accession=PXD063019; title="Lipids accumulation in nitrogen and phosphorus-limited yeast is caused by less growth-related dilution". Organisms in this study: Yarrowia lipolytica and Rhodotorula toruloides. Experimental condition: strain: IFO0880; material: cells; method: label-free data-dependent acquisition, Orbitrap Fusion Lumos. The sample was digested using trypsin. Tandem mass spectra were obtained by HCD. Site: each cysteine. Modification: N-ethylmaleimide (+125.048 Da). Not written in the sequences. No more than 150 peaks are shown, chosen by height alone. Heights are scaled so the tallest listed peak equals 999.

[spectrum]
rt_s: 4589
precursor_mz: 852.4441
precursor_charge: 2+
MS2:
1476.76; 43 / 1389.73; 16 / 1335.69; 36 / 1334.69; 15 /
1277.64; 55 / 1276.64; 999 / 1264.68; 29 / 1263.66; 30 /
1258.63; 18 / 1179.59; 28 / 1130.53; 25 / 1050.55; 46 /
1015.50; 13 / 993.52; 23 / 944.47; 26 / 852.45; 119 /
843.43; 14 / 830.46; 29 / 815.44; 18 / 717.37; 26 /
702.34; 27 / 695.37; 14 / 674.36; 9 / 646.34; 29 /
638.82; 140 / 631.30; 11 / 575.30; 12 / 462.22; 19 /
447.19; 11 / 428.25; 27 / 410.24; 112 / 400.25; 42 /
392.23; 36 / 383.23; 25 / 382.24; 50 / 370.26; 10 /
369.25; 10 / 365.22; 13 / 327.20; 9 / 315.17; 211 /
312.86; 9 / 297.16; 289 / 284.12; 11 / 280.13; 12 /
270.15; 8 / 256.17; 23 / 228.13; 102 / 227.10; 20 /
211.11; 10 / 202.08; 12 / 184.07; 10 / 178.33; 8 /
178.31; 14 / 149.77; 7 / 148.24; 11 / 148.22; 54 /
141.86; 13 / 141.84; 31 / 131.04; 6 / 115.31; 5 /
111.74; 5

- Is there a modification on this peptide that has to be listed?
  No, there is none to report.

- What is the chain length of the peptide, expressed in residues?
  A total of 16 residues.

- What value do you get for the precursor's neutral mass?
  It comes to 1702.874 Da, via (m/z − 1.00728) × 2.

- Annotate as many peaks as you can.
  462.22 is y4 | 575.30 is y5 | 646.34 is y6 | 717.37 is y7 | 830.46 is y8 | 993.52 is y9 | 1050.55 is y10 | 1179.59 is y11 | 1276.64 is y12 | 638.82 is y12++ | 1389.73 is y13 | 695.37 is y13++ | 1476.76 is y14 | 228.13 is b2 | 315.17 is b3 | 428.25 is b4 | 1258.63 is y12-H2O | 211.11 is b2-NH3 | 297.16 is b3-H2O | 410.24 is b4-H2O | 400.25 is a4 | 843.43 is parent-H2O++ | 852.45 is parent++ | 184.07 is int(NS-H2O) | 202.08 is int(NS) | 227.10 is int(PE) | 256.17 is int(LAA) | 284.12 is int(PEG) | 369.25 is int(LAAL) | 447.19 is int(PEGY) | 1277.64 is y12 isotope

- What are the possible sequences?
  INSIPEGYLAALEADK
Reliability: 99%

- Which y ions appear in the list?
  y4, y5, y6, y7, y8, y9, y10, y11, y12, y13 and y14.

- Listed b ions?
  b2, b3 and b4.